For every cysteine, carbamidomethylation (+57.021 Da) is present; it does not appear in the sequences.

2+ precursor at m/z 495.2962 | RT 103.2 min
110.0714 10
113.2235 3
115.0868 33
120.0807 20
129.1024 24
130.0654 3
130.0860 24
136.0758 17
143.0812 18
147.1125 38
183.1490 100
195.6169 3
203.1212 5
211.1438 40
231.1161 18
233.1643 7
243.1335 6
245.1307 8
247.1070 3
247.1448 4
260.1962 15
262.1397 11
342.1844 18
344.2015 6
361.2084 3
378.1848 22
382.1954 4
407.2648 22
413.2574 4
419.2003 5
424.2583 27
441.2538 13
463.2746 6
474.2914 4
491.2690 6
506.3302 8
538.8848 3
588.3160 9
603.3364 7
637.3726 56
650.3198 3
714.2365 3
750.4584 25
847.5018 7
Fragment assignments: y1 +K at 147.11, y2 +I at 260.20, y3 +F at 407.26, y4 +V at 506.33, y5 +M at 637.37, y6 +I at 750.46, y7 +P at 847.50, y7^2 at 424.26, b2 +AA at 143.08, y1-H2O at 129.10, y1-NH3 at 130.09, a2 at 115.09, internal-PI-CO at 183.15, internal-MV-CO at 203.12, internal-PI at 211.14, internal-MV at 231.12, internal-IM at 245.13, internal-VF at 247.14, internal-PIM at 342.18, internal-IMV at 344.20, internal-MVF at 378.18, internal-PIMV at 441.25, internal-IMVF at 491.27, internal-PIMVF at 588.32, imm(F) at 120.08
Putative peptide: AAPIMVFIK (high)
Modifications: none; Formula: C48H80N10O10S; Calculated monoisotopic mass: 988.5780 Da; Explained intensity: 85%; Backbone bonds with an ion: 7 of 8; Protein match: Monothiol glutaredoxin (DASC09_064200, A0AAV5QX73); Precursor neutral mass: 988.578 Da; Residues whose order the peaks leave open: none

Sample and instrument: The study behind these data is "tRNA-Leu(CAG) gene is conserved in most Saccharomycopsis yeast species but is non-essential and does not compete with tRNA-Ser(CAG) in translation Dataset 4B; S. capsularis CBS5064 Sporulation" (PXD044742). The biological source of the sample is Saccharomycopsis capsularis. Sample conditions: strain: CBS 5064; material: cells; treatment: sporulation conditions; medium: YM agar; time: 24 days at 25 °C. Enzymatic digestion was performed using trypsin. Mass spectrometer: Q Exactive. Fragmentation method: HCD.